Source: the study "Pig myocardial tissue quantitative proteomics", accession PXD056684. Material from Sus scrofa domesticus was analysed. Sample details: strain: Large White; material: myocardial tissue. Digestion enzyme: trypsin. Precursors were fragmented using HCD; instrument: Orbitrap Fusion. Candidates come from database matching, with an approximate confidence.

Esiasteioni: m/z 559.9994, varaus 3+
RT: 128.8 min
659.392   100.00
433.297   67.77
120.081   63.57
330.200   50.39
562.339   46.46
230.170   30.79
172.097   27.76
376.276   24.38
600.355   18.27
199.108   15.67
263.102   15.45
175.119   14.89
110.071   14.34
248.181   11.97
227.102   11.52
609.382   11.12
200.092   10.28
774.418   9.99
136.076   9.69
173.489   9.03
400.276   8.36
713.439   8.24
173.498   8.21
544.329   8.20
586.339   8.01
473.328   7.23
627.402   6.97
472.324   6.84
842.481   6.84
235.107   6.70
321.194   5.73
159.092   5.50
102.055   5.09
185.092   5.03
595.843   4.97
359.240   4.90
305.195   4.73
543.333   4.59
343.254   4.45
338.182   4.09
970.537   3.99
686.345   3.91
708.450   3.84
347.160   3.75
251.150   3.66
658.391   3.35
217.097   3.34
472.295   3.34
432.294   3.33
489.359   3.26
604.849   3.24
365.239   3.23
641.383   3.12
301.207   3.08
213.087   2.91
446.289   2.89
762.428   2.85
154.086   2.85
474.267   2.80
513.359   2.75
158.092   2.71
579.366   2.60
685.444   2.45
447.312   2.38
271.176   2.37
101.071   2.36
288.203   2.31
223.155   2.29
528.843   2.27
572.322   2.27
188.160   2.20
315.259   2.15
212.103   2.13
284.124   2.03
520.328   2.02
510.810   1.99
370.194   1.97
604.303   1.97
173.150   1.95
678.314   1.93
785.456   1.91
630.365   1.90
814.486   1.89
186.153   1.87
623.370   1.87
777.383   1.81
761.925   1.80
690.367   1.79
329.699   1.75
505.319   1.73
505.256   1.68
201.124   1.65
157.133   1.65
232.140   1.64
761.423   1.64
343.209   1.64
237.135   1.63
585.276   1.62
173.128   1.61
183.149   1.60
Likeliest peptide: [TMT6plex]-LEAGLEQVHLALR - probable
Modifications: a TMT 6/10/11-plex tag on the N-terminus; Formula: C72[13C]4H129N20[15N]O21; Precursor mass error: -0.8 ppm; Share of listed intensity explained: 20%; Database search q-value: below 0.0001; Precursor neutral mass: 1676.976 Da; Order not fixed by the main ion series: none
Peaks accounted for:
Q immonium: 101.07
E immonium: 102.06
H immonium: 110.07
y1-NH3: 158.09
y1: 175.12
intact tag: 230.17
y2-NH3: 271.18
y2: 288.20
y5 2+: 305.20
a1: 315.26
b1: 343.25
y3: 359.24
b2: 472.30
y4: 472.32
b3: 543.33
b4: 600.36
y5: 609.38
a5: 685.44
y6: 708.45
b5: 713.44
a6: 814.49
b6: 842.48
b7: 970.54